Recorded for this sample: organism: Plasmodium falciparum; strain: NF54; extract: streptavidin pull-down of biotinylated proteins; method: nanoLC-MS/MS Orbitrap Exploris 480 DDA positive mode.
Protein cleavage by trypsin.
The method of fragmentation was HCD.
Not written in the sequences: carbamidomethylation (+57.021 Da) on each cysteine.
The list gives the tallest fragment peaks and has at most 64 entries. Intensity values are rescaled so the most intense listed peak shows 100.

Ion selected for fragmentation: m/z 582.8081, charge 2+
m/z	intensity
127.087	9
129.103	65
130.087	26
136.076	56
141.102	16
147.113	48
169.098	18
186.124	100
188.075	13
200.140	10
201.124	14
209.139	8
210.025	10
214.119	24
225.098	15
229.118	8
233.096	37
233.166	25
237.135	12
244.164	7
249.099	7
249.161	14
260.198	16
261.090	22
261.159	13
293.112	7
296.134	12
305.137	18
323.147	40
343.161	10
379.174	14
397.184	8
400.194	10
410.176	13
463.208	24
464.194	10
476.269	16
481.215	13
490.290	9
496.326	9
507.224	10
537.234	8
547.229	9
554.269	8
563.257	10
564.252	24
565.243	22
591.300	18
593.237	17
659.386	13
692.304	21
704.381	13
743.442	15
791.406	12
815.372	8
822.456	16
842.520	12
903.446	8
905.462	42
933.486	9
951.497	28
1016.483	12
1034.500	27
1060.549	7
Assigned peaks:
y1-H2O	129.103
y1-NH3	130.087
immonium Y	136.076
y1	147.113
a2	186.124
b2	214.119
y2	260.198
b3	343.161
int. YYH	464.194
y4	496.326
int. EYYH	593.237
y5	659.386
y6	822.456
y7-H2O	933.486
y7	951.497
Best candidate: NVEYYHVIK [0.99]
Molecular formula: C55H81N13O15; Calculated mass: 1163.5975 Da; Error: +3.6 ppm; Share of listed intensity explained: 38%; Cleavages seen: 6 of 8; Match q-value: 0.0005; Observed mass: 1163.602 Da; Residues the ladder does not order: N1-V2, H6-V7